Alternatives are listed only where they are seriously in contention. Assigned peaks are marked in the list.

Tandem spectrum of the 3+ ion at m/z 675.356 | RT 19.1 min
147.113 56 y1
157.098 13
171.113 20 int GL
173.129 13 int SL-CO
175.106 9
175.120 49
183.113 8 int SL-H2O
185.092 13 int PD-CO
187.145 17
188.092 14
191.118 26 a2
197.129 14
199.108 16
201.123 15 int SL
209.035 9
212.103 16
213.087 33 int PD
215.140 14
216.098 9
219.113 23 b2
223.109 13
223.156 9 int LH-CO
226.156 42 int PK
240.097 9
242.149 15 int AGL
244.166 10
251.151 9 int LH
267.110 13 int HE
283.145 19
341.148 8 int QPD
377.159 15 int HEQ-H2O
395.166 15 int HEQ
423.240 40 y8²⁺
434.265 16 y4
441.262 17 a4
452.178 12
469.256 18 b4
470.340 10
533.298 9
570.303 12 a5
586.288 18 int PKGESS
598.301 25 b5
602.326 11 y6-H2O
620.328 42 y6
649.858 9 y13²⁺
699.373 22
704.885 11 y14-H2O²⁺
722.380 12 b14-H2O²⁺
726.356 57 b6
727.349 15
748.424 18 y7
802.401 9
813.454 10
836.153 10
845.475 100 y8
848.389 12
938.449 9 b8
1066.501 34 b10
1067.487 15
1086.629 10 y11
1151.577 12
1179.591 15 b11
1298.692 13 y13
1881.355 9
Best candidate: FALHEQPDAGLPKGESSLK
Confidence in the match: secure
Modifications: none
Chemical formula: C90H142N24O29
Calculated mass: 2023.0375 Da
Share of listed intensity explained: 69%
Cleavages seen: 11 of 18
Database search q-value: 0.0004
Residues the ladder does not order: F1-A2, L3-H4, P7-D8, A9-G10, G14-E15, S16-L18

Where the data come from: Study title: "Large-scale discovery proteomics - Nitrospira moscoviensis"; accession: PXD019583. The sample is from Nitrospira moscoviensis. Sample conditions: strain: M-1; genome: NZ_CP011801.1; material: cells; medium: NOB mineral salts medium with nitrite; setting: membrane bioreactor, steady state; extract: membrane protein fraction (DDM solubilised). Protein cleavage by trypsin. The experiment used Q Exactive as its mass spectrometer.